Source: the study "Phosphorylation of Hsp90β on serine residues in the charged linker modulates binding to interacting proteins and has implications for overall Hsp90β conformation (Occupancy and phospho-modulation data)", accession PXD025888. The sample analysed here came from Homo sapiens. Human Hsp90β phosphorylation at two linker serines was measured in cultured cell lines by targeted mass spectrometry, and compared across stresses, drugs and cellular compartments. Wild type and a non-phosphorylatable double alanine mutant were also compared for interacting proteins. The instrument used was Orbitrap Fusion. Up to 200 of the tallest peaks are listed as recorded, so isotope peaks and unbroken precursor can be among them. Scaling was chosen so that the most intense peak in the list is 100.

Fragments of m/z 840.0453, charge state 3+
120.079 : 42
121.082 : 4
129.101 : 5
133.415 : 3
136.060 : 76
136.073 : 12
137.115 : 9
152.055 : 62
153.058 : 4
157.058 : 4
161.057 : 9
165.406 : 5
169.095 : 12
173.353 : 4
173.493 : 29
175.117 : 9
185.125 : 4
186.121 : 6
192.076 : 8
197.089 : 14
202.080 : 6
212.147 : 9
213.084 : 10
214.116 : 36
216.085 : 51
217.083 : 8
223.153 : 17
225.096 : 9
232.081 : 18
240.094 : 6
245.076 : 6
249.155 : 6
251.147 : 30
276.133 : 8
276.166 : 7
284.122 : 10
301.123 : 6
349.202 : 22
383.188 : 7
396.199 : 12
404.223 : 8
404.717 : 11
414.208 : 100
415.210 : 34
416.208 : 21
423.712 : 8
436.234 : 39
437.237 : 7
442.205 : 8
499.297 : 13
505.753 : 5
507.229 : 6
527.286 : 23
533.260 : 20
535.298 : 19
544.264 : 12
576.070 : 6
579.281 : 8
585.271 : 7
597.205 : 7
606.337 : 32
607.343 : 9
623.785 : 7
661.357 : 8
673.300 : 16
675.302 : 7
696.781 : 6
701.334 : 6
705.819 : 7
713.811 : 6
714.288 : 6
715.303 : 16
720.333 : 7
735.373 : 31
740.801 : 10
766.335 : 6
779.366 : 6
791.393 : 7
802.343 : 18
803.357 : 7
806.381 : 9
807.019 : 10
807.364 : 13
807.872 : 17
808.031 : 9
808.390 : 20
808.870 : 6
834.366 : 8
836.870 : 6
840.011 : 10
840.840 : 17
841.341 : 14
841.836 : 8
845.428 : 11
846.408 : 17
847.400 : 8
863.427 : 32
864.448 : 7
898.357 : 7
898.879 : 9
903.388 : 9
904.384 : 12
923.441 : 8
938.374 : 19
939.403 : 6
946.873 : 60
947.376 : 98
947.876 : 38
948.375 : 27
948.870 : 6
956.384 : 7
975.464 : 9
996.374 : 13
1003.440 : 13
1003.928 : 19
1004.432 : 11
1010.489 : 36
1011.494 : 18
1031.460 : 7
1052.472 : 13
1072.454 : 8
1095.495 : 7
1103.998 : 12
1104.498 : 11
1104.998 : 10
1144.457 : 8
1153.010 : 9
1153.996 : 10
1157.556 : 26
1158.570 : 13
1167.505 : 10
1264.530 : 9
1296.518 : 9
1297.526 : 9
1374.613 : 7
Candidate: VNSNGK[Label:13C(6)15N(2)]ES[Phospho]PGSSEFFQEAVSHGK[Label:13C(6)15N(2)]
How sure: good
Close rivals: VNSNGK[Label:13C(6)15N(2)]ESPGSS[Phospho]EFFQEAVSHGK[Label:13C(6)15N(2)] [speculative]; VNSNGK[Label:13C(6)15N(2)]ESPGS[Phospho]SEFFQEAVSHGK[Label:13C(6)15N(2)] [speculative]
The peaks do not settle the modification site.
Modifications: a heavy SILAC label on K6, phosphorylation on S8 and a heavy SILAC label on K23 | Molecular formula: C91[13C]12H157N26[15N]4O41P | Theoretical neutral mass: 2517.1144 Da | Matched intensity: 47% | Cleavages seen: 13 of 22 | From protein: Mesoderm induction early response protein 1 (MIER1, Q8N108) | Taxon: Homo sapiens | Neutral mass: 2517.114 Da | Order taken from the database: S3-N4, G5-S8, P9-E13, G22-K23
Fragment annotation, taking the likeliest candidate:
y(2): 212.15
y(3): 349.20
y(4): 436.23
y(5): 535.30
y(6): 606.34
y(7): 735.37
y(8): 863.43
y(9): 1010.49
y(9) 2+: 505.75
y(10): 1157.56
y(10) 2+: 579.28
y(15) 2+: 807.87
y(19) 2+: 1052.47
y(21) 2+: 1153.01
y(22) 3+: 807.02
b(2): 214.12
b(8): 904.38
b(21) 2+: 1154.00
y(1)-H2O: 137.12
y(8)-H2O: 845.43
y(8)-NH3: 846.41
y(8)-NH3 2+: 423.71
y(17)-H2O 2+: 946.87
y(17)-NH3 2+: 947.38
y(19)-H3PO4 2+: 1003.44
y(21)-H3PO4 2+: 1104.00
y(21)-NH3 2+: 1144.46
b(2)-NH3: 197.09
b(3)-NH3: 284.12
b(7)-NH3: 720.33
b(8)-H3PO4: 806.38
b(14)-H3PO4 2+: 705.82
b(15)-H3PO4 2+: 779.37
a(2): 186.12
prec-H3PO4 3+: 807.36
prec-NH3 3+: 834.37
NS internal: 202.08
SE internal: 217.08
SH internal: 225.10
FQ internal: 276.13
Imm-F: 120.08
Imm-F isotope: 121.08
y(4) isotope: 437.24
y(6) isotope: 607.34
y(8)-NH3 isotope: 847.40
y(17)-NH3 2+ isotope: 947.88
y(17)-NH3 2+ 2nd isotope: 948.38
y(17)-NH3 2+ 3rd isotope: 948.87
y(19)-H3PO4 2+ isotope: 1003.93
y(19)-H3PO4 2+ 2nd isotope: 1004.43
y(9) isotope: 1011.49
y(21)-H3PO4 2+ isotope: 1104.50
y(21)-H3PO4 2+ 2nd isotope: 1105.00
y(10) isotope: 1158.57